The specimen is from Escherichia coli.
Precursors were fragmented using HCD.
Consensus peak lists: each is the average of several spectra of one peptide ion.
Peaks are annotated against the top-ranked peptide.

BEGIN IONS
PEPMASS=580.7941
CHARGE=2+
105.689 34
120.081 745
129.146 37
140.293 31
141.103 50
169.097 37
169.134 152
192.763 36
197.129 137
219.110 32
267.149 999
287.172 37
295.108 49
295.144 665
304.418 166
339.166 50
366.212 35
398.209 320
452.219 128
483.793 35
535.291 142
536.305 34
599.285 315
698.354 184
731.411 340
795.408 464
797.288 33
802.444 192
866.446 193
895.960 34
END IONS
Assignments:
- 452.22: y4
- 599.29: y5
- 698.35: y6
- 795.41: y7
- 398.21: y7(2+)
- 866.45: y8
- 295.14: b2
- 287.17: y3-CH4SO
- 535.29: y5-CH4SO
- 731.41: y7-CH4SO
- 366.21: y7-CH4SO(2+)
- 802.44: y8-CH4SO
- 267.15: a2
- 141.10: internal-AP-CO
- 169.10: internal-AP
- 169.13: internal-PV-CO
- 197.13: internal-PV
- 219.11: internal-FA
- 120.08: immonium F
Matches:
1. FFAPVFTM[Oxidation]GK (near certain)
Mods: oxidation on M8 | Molecular formula: C57H81N11O13S | Theoretical neutral mass: 1159.5736 Da | Cleavages seen: 5 of 9 | Residues the ladder does not order: T7-K10